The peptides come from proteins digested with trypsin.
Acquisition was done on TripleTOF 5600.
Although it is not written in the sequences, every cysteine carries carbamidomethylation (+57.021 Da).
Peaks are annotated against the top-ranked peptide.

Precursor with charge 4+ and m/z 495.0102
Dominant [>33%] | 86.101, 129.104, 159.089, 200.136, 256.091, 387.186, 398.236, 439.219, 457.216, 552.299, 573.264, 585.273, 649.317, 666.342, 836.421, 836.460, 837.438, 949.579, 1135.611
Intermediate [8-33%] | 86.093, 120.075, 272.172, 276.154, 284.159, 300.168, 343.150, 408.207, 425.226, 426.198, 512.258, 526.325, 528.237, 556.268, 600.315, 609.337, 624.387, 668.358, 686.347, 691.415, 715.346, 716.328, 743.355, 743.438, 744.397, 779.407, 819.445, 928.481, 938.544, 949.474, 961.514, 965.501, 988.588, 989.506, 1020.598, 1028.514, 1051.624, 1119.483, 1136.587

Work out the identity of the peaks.
276.154 (y2 +EK); 439.219 (y3 +Y); 552.299 (y4 +I); 666.342 (y5 +N); 836.460 (y7 +GL); 1135.611 (y10 +DAL); 387.186 (b4); 573.264 (b5 +W); 686.347 (b6 +L); 1028.514 (b10); 649.317 (y5-NH3); 256.091 (b3-H2O); 398.236 (internal-LGLN); 159.089 (imm. W)

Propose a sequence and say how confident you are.
GTDLWLGVDALGLNIYEK
Assignment confidence: 99%

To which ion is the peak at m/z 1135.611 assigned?
Identity of m/z 1135.611: y10 - the last 10 residues (DALGLNIYEK), charge 1+.